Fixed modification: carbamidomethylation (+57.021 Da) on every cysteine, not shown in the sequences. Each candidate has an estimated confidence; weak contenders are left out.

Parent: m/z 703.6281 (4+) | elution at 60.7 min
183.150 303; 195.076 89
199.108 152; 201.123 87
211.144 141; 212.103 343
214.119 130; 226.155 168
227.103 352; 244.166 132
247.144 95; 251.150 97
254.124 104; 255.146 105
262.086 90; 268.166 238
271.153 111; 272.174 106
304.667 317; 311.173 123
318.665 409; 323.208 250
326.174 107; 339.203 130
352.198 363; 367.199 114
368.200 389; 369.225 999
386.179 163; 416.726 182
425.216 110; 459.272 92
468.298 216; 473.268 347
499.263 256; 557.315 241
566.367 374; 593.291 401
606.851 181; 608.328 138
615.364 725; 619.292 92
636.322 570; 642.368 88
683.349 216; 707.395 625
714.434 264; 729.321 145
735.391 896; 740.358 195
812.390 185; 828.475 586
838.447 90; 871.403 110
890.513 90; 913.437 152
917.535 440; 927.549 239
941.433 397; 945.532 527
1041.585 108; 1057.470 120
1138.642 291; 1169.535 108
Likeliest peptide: NRDLHVPIPAVAEM[+15.9949]NPNVNVFVPPR
Posterior probability: 99%
Modified residues: oxidation on M14; Elemental formula: C125H199N37O35S; Theoretical neutral mass: 2810.4650 Da; Explained intensity: 72%; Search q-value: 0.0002; Measured neutral mass: 2810.483 Da; Order not shown by the fragments: N1-R2, P9-A10, E13-N15, P24-R25
Matched peaks: y2 at 272.174; y3 at 369.225; y4 at 468.298; y5 at 615.364; y6 at 714.434; y7 at 828.475; y8 at 927.549; y9 at 1041.585; y10 at 1138.642; b2 at 271.153; b3 at 386.179; b4 at 499.263; b5 at 636.322; b5 2+ at 318.665; b6 at 735.391; b6 2+ at 368.200; b7 2+ at 416.726; b8 at 945.532; b8 2+ at 473.268; b10 2+ at 557.315; b11 2+ at 606.851; b12 2+ at 642.368; y2-NH3 at 255.146; y3-NH3 at 352.198; b2-NH3 at 254.124; b5-NH3 at 619.292; a5 at 608.328; a6 at 707.395; a8 at 917.535; PI-CO internal at 183.150; PI internal at 211.144; NP internal at 212.103; NV internal at 214.119; VF internal at 247.144; LH internal at 251.150; M[+15.9949]N internal at 262.086; PAV internal at 268.166; PNV internal at 311.173; PAVA internal at 339.203; NPNV internal at 425.216

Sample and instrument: Protein cleavage by trypsin. Tandem mass spectra were obtained on Q Exactive by means of HCD fragmentation.